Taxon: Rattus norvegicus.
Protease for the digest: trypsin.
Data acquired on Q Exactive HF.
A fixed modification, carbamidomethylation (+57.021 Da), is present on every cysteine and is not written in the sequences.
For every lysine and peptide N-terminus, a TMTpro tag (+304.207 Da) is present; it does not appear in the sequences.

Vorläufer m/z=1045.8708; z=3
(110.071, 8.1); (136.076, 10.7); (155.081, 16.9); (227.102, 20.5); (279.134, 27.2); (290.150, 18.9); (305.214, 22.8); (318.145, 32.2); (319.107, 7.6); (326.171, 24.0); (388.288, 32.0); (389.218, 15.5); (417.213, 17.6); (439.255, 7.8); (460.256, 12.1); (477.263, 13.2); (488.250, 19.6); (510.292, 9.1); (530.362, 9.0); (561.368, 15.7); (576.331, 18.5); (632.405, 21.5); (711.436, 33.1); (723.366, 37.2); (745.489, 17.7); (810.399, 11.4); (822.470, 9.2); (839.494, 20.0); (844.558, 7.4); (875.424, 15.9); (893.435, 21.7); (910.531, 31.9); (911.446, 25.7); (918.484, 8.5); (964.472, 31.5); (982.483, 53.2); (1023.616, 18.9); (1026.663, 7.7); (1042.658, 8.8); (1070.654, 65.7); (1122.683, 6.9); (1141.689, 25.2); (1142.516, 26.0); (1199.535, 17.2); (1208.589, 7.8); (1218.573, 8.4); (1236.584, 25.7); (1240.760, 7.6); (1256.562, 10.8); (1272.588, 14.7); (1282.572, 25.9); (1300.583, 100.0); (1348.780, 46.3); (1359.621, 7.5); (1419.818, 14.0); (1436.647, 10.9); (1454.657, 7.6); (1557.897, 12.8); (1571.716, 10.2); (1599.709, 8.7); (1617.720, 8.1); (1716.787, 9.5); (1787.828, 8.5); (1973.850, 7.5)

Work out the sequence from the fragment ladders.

A precursor at m/z 1045.8708 with charge 3+ means a neutral mass of 3134.591 Da.

Take water plus a proton (19.018) as the start and read the y series from the C-terminus:
y2 279.134: +260.116 = a gap that could be L/I + M(+15.99), or P + Y
y3 711.436: +432.302 = K(+304.21)
y4 839.494: +128.058 = Q
y5 910.531: +71.037 = A
y6 1023.616: +113.085 = L/I
y7 1122.683: +99.067 = V
y9 1348.780: +226.097 = a gap that could be E + P
y10 1419.818: +71.038 = A
Going from the last y ion to the whole peptide (MH+): 1715.78 = a stretch of undetermined residues

Take a proton (1.007) as the start and read the b series from the N-terminus:
b2 477.263: +476.256 = a gap that could be D + G, after taking off the terminal +304.21
b3 576.331: +99.068 = V
b4 723.366: +147.035 = M(+15.99)
b5 810.399: +87.033 = S
b6 911.446: +101.047 = T
b7 982.483: +71.037 = A
b8 1142.516: +160.033 = C(+57.02)
b9 1199.535: +57.019 = G
b10 1300.583: +101.048 = T
b12 1454.657: +154.074 = a gap that could be G + P
b13 1617.720: +163.063 = Y
b14 1716.787: +99.067 = V
b15 1787.828: +71.041 = A

Combined: <gap 476.256>VM(ox)STACGT<gap 154.074>YVA<gap 226.097>VLAQK<gap 260.116>. These steps give only the mass of each gap. Any L could be I.

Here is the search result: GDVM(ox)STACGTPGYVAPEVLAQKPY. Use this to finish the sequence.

- (tmtpro)-GD: calculated 476.256, observed 476.256
- PG: calculated 154.074, observed 154.074
- PE: calculated 226.095, observed 226.097
- PY: calculated 260.116, observed 260.116
The peptide's calculated mass is 3134.591 Da.

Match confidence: near certain, 99%
Matched peaks:
y2 279.13
y3 711.44
y4 839.49
y5 910.53
y6 1023.62
y7 1122.68
y9 1348.78
y10 1419.82
b2 477.26
b3 576.33
b4 723.37
b5 810.40
b6 911.45
b7 982.48
b8 1142.52
b9 1199.54
b10 1300.58
b12 1454.66
b13 1617.72
b14 1716.79
b15 1787.83
y4-NH3 822.47
b6-H2O 893.44
b7-CH4SO 918.48
b7-H2O 964.47
b10-CH4SO 1236.58
b10-H2O 1282.57
b12-H2O 1436.65
b13-H2O 1599.71
a10 1272.59
PG internal 155.08
PE internal 227.10
PGY internal 318.15
CGT internal 319.11
PEV internal 326.17
PGYV internal 417.21
PEVL internal 439.26
PGYVA internal 488.25
PEVLA internal 510.29
KP internal 530.36
QK internal 561.37
AQK internal 632.41
LAQK internal 745.49
imm(Y) 136.08
tag ion 305.21